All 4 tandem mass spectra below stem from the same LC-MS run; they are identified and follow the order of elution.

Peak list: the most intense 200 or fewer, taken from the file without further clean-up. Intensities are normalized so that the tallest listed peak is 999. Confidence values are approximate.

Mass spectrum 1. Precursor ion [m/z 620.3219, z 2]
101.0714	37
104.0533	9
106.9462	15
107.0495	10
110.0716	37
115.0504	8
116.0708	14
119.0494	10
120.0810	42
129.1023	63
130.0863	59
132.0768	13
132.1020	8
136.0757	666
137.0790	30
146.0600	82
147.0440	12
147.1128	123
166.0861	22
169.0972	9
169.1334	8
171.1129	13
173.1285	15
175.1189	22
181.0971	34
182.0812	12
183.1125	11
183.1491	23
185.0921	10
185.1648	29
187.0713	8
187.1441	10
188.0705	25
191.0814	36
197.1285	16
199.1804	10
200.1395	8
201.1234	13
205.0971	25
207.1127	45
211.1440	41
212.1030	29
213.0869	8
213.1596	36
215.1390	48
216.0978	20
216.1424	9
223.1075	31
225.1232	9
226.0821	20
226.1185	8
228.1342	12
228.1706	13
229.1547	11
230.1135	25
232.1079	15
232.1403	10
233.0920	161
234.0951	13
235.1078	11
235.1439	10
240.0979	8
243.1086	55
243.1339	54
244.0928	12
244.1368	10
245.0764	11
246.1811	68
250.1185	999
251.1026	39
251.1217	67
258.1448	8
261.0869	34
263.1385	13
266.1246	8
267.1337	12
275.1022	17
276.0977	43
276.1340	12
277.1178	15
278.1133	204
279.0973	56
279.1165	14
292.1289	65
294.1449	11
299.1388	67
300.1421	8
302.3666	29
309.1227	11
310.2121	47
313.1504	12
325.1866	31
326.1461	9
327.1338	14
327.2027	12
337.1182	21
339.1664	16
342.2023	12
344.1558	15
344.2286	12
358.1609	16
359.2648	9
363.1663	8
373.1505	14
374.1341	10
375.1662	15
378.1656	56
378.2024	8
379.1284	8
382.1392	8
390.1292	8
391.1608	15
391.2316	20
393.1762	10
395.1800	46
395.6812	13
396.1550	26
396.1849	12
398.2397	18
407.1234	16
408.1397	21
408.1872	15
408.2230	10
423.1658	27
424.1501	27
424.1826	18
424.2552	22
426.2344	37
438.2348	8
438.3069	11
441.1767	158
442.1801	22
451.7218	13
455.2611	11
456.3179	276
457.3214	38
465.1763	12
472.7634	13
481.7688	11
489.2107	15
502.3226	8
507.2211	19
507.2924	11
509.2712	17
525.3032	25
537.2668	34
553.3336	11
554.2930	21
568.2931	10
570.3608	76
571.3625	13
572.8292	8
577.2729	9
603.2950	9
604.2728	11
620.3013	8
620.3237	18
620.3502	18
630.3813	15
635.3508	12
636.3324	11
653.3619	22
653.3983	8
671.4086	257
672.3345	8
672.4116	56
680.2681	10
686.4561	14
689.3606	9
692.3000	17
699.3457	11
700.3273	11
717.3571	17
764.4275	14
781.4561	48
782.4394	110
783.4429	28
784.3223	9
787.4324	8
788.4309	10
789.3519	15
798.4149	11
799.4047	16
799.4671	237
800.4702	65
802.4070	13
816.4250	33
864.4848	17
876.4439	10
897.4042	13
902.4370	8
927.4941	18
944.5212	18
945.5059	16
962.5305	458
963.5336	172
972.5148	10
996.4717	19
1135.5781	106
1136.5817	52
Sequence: NYYQTNPLVK
Chance of being right: 99%
Chemical formula: C57H86N14O17 | Intensity explained: 67% | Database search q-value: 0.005 | Stretches of unproven order: N1-Y2
Assigned peaks: 147.1128 [y1] | 246.1811 [y2] | 359.2648 [y3] | 456.3179 [y4] | 570.3608 [y5] | 671.4086 [y6] | 799.4671 [y7] | 962.5305 [y8] | 481.7688 [y8^2+] | 278.1133 [b2] | 441.1767 [b3] | 784.3223 [b6] | 129.1023 [y1-H2O] | 130.0863 [y1-NH3] | 228.1706 [y2-H2O] | 229.1547 [y2-NH3] | 438.3069 [y4-H2O] | 553.3336 [y5-NH3] | 653.3983 [y6-H2O] | 327.2027 [y6-H2O^2+] | 781.4561 [y7-H2O] | 782.4394 [y7-NH3] | 391.2316 [y7-H2O^2+] | 944.5212 [y8-H2O] | 945.5059 [y8-NH3] | 472.7634 [y8-H2O^2+] | 554.2930 [y9-H2O^2+] | 261.0869 [b2-NH3] | 423.1658 [b3-H2O] | 424.1501 [b3-NH3] | 250.1185 [a2] | 620.3237 [prec^2+] | 183.1491 [int(PL-CO)] | 185.1648 [int(LV-CO)] | 211.1440 [int(PL)] | 212.1030 [int(NP)] | 213.1596 [int(LV)] | 216.0978 [int(TN)] | 230.1135 [int(QT)] | 292.1289 [int(YQ)] | 299.1388 [int(YY-CO)] | 310.2121 [int(PLV)] | 313.1504 [int(TNP)] | 325.1866 [int(NPL)] | 326.1461 [int(QTN-H2O)] | 327.1338 [int(YY)] | 344.1558 [int(QTN)] | 375.1662 [int(YQT-H2O)] | 393.1762 [int(YQT)] | 424.2552 [int(NPLV)] | 426.2344 [int(TNPL)] | 507.2211 [int(YQTN)] | 101.0714 [immonium Q] | 136.0757 [immonium Y] | 137.0790 [immonium Y isotope] | 251.1217 [a2 isotope] | 279.1165 [b2 isotope] | 300.1421 [int(YY-CO) isotope] | 442.1801 [b3 isotope] | 457.3214 [y4 isotope] | 571.3625 [y5 isotope] | 672.4116 [y6 isotope] | 783.4429 [y7-NH3 isotope] | 800.4702 [y7 isotope] | 963.5336 [y8 isotope]

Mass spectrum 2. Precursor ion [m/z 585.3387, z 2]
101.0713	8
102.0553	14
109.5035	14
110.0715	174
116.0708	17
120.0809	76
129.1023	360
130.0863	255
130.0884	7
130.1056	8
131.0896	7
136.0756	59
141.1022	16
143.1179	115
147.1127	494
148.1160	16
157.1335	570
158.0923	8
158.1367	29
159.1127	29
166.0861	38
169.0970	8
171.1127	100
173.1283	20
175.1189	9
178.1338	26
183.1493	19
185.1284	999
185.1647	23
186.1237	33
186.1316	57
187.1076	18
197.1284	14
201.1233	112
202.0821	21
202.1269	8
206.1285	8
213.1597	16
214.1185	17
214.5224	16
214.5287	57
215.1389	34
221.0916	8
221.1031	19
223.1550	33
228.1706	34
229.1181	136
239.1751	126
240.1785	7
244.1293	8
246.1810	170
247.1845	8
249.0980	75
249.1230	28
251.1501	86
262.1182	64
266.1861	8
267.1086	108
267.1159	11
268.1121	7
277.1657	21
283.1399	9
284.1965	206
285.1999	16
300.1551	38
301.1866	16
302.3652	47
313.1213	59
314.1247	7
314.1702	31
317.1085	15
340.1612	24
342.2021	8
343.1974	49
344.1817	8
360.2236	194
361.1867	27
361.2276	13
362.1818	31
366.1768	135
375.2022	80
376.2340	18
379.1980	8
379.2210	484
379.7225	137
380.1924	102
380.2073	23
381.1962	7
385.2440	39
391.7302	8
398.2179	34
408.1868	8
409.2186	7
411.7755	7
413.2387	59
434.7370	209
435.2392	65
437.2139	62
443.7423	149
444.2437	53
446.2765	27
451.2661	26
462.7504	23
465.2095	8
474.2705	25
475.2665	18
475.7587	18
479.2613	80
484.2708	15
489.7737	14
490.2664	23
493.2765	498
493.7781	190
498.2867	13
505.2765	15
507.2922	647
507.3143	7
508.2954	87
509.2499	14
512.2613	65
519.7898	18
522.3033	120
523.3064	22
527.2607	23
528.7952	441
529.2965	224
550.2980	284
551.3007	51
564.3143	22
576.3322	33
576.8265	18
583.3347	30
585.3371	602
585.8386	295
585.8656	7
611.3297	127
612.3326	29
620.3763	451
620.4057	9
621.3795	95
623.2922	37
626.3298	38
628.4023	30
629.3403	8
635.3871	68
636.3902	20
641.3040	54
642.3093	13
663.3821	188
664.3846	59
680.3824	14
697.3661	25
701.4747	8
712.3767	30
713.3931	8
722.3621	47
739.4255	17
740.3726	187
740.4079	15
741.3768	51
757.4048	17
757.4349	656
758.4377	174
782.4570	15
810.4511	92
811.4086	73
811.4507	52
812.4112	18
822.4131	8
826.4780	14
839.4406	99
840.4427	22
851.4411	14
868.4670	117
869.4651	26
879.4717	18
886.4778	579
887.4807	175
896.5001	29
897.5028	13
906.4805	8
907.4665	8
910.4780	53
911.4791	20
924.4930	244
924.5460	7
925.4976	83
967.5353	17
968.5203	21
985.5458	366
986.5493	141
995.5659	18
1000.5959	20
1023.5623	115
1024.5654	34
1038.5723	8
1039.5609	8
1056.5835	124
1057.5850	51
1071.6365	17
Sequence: LAVEHIFNVK
Chance of being right: 99%
Chemical formula: C55H88N14O14 | Intensity explained: 86% | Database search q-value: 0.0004 | Stretches of unproven order: none
Assigned peaks: 147.1127 [y1] | 246.1810 [y2] | 360.2236 [y3] | 507.2922 [y4] | 620.3763 [y5] | 757.4349 [y6] | 379.2210 [y6^2+] | 886.4778 [y7] | 443.7423 [y7^2+] | 985.5458 [y8] | 493.2765 [y8^2+] | 1056.5835 [y9] | 528.7952 [y9^2+] | 185.1284 [b2] | 284.1965 [b3] | 413.2387 [b4] | 550.2980 [b5] | 663.3821 [b6] | 810.4511 [b7] | 924.4930 [b8] | 462.7504 [b8^2+] | 1023.5623 [b9] | 129.1023 [y1-H2O] | 130.0863 [y1-NH3] | 228.1706 [y2-H2O] | 343.1974 [y3-NH3] | 490.2664 [y4-NH3] | 740.4079 [y6-NH3] | 868.4670 [y7-H2O] | 434.7370 [y7-H2O^2+] | 967.5353 [y8-H2O] | 968.5203 [y8-NH3] | 484.2708 [y8-H2O^2+] | 1038.5723 [y9-H2O] | 1039.5609 [y9-NH3] | 519.7898 [y9-H2O^2+] | 266.1861 [b3-H2O] | 906.4805 [b8-H2O] | 907.4665 [b8-NH3] | 157.1335 [a2] | 385.2440 [a4] | 522.3033 [a5] | 635.3871 [a6] | 782.4570 [a7] | 896.5001 [a8] | 995.5659 [a9] | 576.3322 [prec-H2O^2+] | 576.8265 [prec-NH3^2+] | 585.3371 [prec^2+] | 143.1179 [int(AV-CO)] | 171.1127 [int(AV)] | 186.1237 [int(NV-CO)] | 201.1233 [int(VE-CO)] | 214.1185 [int(NV)] | 223.1550 [int(HI-CO)] | 229.1181 [int(VE)] | 249.0980 [int(EH-H2O)] | 251.1501 [int(HI)] | 262.1182 [int(FN)] | 267.1086 [int(EH)] | 300.1551 [int(AVE)] | 361.1867 [int(FNV)] | 362.1818 [int(EHI-H2O)] | 366.1768 [int(VEH)] | 375.2022 [int(IFN)] | 380.1924 [int(EHI)] | 398.2179 [int(HIF)] | 437.2139 [int(AVEH)] | 474.2705 [int(IFNV)] | 479.2613 [int(VEHI)] | 512.2613 [int(HIFN)] | 527.2607 [int(EHIF)] | 102.0553 [immonium E] | 110.0715 [immonium H] | 120.0809 [immonium F] | 130.1056 [y1-H2O isotope] | 131.0896 [y1-NH3 isotope] | 148.1160 [y1 isotope] | 158.1367 [a2 isotope] | 186.1316 [b2 isotope] | 202.1269 [int(VE-CO) isotope] | 247.1845 [y2 isotope] | 268.1121 [int(EH) isotope] | 285.1999 [b3 isotope] | 361.2276 [y3 isotope] | 379.7225 [y6^2+ isotope] | 381.1962 [int(EHI) isotope] | 435.2392 [y7-H2O^2+ isotope] | 444.2437 [y7^2+ isotope] | 493.7781 [y8^2+ isotope] | 508.2954 [y4 isotope] | 523.3064 [a5 isotope] | 529.2965 [y9^2+ isotope] | 551.3007 [b5 isotope] | 585.8386 [prec^2+ isotope] | 621.3795 [y5 isotope] | 636.3902 [a6 isotope] | 664.3846 [b6 isotope] | 758.4377 [y6 isotope] | 811.4507 [b7 isotope] | 869.4651 [y7-H2O isotope] | 887.4807 [y7 isotope] | 897.5028 [a8 isotope] | 925.4976 [b8 isotope] | 986.5493 [y8 isotope] | 1024.5654 [b9 isotope] | 1057.5850 [y9 isotope]

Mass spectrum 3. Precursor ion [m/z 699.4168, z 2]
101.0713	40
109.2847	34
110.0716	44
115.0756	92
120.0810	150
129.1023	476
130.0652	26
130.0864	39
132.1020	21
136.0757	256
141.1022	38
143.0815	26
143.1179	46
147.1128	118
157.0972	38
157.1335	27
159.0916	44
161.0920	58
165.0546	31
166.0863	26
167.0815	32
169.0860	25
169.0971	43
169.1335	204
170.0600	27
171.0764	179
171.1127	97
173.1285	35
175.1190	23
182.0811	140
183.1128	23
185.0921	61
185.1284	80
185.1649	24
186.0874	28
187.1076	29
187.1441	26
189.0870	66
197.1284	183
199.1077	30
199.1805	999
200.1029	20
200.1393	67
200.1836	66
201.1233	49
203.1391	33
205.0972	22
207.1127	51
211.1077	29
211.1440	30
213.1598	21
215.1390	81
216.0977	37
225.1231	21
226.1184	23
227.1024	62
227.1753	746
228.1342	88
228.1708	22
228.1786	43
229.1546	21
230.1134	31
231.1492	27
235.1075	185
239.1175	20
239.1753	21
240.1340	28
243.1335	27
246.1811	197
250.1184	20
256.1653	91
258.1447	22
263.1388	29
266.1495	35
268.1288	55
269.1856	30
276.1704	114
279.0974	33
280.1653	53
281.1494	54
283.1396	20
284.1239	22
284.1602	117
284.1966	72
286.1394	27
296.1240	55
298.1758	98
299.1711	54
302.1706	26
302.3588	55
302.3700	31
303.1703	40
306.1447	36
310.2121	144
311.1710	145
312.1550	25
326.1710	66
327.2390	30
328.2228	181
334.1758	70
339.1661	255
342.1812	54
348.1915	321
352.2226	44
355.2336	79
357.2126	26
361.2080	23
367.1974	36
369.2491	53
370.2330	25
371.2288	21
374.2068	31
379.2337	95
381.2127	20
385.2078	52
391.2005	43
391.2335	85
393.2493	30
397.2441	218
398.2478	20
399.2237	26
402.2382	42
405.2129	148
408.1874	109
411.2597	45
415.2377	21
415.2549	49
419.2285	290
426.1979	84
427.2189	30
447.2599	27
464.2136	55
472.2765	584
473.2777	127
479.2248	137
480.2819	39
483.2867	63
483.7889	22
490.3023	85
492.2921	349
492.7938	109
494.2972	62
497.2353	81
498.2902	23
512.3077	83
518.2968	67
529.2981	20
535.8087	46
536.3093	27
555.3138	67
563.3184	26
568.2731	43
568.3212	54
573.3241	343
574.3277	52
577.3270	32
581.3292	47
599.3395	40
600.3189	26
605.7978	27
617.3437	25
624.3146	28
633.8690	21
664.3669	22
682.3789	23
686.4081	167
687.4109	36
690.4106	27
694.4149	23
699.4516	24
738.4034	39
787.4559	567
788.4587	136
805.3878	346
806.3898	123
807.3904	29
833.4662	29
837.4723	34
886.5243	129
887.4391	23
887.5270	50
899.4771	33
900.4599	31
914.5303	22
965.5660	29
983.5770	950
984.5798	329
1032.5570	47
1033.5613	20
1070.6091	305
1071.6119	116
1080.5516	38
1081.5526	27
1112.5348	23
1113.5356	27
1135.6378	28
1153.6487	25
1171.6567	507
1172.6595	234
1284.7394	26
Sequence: LLTSPVTITPEVK
Chance of being right: 99%
Chemical formula: C64H112N14O20 | Intensity explained: 61% | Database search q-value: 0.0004 | Stretches of unproven order: P10-E11
Assigned peaks: 147.1128 [y1] | 246.1811 [y2] | 472.2765 [y4] | 573.3241 [y5] | 686.4081 [y6] | 787.4559 [y7] | 886.5243 [y8] | 983.5770 [y9] | 492.2921 [y9^2+] | 1070.6091 [y10] | 535.8087 [y10^2+] | 1171.6567 [y11] | 1284.7394 [y12] | 227.1753 [b2] | 328.2228 [b3] | 415.2549 [b4] | 512.3077 [b5] | 129.1023 [y1-H2O] | 130.0864 [y1-NH3] | 228.1708 [y2-H2O] | 229.1546 [y2-NH3] | 357.2126 [y3-H2O] | 555.3138 [y5-H2O] | 965.5660 [y9-H2O] | 483.2867 [y9-H2O^2+] | 1153.6487 [y11-H2O] | 577.3270 [y11-H2O^2+] | 633.8690 [y12-H2O^2+] | 310.2121 [b3-H2O] | 397.2441 [b4-H2O] | 494.2972 [b5-H2O] | 694.4149 [b7-H2O] | 199.1805 [a2] | 690.4106 [prec-H2O^2+] | 157.0972 [int(SP-CO)] | 161.0920 [int(TS-CO)] | 167.0815 [int(SP-H2O)] | 169.1335 [int(PV-CO)] | 171.0764 [int(TS-H2O)] | 171.1127 [int(TP-CO)] | 173.1285 [int(VT-CO)] | 183.1128 [int(VT-H2O)] | 185.0921 [int(SP)] | 187.1441 [int(LT-CO)] | 189.0870 [int(TS)] | 197.1284 [int(PV)] | 199.1077 [int(TP)] | 201.1233 [int(VT)] | 215.1390 [int(LT)] | 227.1024 [int(PE)] | 266.1495 [int(SPV-H2O)] | 268.1288 [int(TSP-H2O)] | 280.1653 [int(PVT-H2O)] | 284.1602 [int(SPV)] | 286.1394 [int(TSP)] | 298.1758 [int(PVT)] | 302.1706 [int(LTS)] | 326.1710 [int(PEV)] | 385.2078 [int(TSPV)] | 399.2237 [int(LTSP)] | 411.2597 [int(PVTI)] | 427.2189 [int(TPEV)] | 200.1836 [a2 isotope] | 228.1786 [b2 isotope] | 398.2478 [b4-H2O isotope] | 473.2777 [y4 isotope] | 483.7889 [y9-H2O^2+ isotope] | 492.7938 [y9^2+ isotope] | 536.3093 [y10^2+ isotope] | 574.3277 [y5 isotope] | 687.4109 [y6 isotope] | 788.4587 [y7 isotope] | 887.5270 [y8 isotope] | 984.5798 [y9 isotope] | 1071.6119 [y10 isotope] | 1172.6595 [y11 isotope]

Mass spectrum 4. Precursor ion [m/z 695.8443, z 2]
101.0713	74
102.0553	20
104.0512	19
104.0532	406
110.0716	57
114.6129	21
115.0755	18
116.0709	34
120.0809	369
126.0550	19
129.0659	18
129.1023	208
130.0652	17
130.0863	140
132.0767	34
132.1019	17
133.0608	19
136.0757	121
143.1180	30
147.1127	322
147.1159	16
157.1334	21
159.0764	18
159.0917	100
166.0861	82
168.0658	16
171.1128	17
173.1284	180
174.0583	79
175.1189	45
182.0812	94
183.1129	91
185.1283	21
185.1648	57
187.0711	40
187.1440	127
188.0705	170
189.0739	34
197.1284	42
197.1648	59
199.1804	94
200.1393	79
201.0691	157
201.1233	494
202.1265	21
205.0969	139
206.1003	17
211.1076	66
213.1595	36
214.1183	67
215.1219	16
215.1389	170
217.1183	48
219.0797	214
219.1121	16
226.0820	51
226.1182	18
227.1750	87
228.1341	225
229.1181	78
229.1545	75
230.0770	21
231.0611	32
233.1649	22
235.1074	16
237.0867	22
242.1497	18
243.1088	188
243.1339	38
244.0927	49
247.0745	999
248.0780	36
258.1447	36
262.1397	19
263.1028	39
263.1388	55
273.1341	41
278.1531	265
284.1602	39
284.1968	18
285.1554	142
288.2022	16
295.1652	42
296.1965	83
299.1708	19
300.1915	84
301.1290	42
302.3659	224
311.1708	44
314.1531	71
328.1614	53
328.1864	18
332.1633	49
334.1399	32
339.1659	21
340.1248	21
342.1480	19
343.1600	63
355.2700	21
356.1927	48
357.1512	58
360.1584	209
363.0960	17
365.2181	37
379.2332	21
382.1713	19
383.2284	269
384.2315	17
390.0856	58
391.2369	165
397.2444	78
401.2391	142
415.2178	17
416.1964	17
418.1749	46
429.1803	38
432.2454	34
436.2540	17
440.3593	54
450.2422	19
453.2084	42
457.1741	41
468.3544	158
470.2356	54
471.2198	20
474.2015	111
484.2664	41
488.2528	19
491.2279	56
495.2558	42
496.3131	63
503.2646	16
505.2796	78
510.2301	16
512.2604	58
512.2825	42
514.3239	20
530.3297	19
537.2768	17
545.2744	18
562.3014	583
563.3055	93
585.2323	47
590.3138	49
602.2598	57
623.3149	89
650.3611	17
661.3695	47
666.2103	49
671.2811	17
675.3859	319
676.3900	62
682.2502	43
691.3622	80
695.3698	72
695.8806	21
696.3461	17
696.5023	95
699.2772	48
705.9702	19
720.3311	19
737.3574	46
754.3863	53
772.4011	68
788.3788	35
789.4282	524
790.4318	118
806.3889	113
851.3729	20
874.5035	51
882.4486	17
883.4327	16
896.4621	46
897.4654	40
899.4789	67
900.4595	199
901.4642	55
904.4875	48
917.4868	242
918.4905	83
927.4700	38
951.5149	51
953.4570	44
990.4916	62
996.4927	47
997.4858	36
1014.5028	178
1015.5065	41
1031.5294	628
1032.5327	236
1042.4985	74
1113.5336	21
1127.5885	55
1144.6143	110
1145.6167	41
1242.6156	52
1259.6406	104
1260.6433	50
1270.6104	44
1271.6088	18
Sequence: MDINQNLGNLMK
Chance of being right: 99%
Chemical formula: C57H99N17O19S2 | Intensity explained: 54% | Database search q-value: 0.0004 | Stretches of unproven order: none
Assigned peaks: 147.1127 [y1] | 278.1531 [y2] | 391.2369 [y3] | 505.2796 [y4] | 562.3014 [y5] | 675.3859 [y6] | 789.4282 [y7] | 917.4868 [y8] | 1031.5294 [y9] | 1144.6143 [y10] | 1259.6406 [y11] | 247.0745 [b2] | 360.1584 [b3] | 474.2015 [b4] | 602.2598 [b5] | 1113.5336 [b10] | 129.1023 [y1-H2O] | 130.0863 [y1-NH3] | 488.2528 [y4-NH3] | 545.2744 [y5-NH3] | 772.4011 [y7-NH3] | 900.4595 [y8-NH3] | 1014.5028 [y9-NH3] | 1127.5885 [y10-NH3] | 1242.6156 [y11-NH3] | 342.1480 [b3-H2O] | 457.1741 [b4-NH3] | 585.2323 [b5-NH3] | 699.2772 [b6-NH3] | 219.0797 [a2] | 332.1633 [a3] | 143.1180 [int(LG-CO)] | 171.1128 [int(LG)] | 200.1393 [int(IN-CO)] | 201.1233 [int(DI-CO)] | 228.1341 [int(IN)] | 229.1181 [int(DI)] | 243.1088 [int(NQ)] | 285.1554 [int(NLG)] | 343.1600 [int(DIN)] | 356.1927 [int(INQ)] | 357.1512 [int(NQN)] | 416.1964 [int(GNLM)] | 470.2356 [int(INQN)] | 471.2198 [int(DINQ)] | 101.0713 [immonium Q] | 104.0532 [immonium M] | 202.1265 [int(DI-CO) isotope] | 248.0780 [b2 isotope] | 563.3055 [y5 isotope] | 676.3900 [y6 isotope] | 790.4318 [y7 isotope] | 901.4642 [y8-NH3 isotope] | 918.4905 [y8 isotope] | 1015.5065 [y9-NH3 isotope] | 1032.5327 [y9 isotope] | 1145.6167 [y10 isotope] | 1260.6433 [y11 isotope]

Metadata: This one is from Legionella pneumophila. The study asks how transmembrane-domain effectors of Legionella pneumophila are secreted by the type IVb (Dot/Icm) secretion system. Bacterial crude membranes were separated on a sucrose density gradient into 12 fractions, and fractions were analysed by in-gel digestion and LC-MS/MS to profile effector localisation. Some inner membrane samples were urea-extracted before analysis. Sucrose gradient membrane fractionation into 12 fractions, optional 8 M urea extraction, SDS-PAGE, in-gel trypsin/chymotrypsin digestion; Easy-nLC 1200 reversed phase 57 or 87 min gradient, Q Exactive HF data-dependent HCD. The sample was digested using trypsin. The fragmentation method was HCD.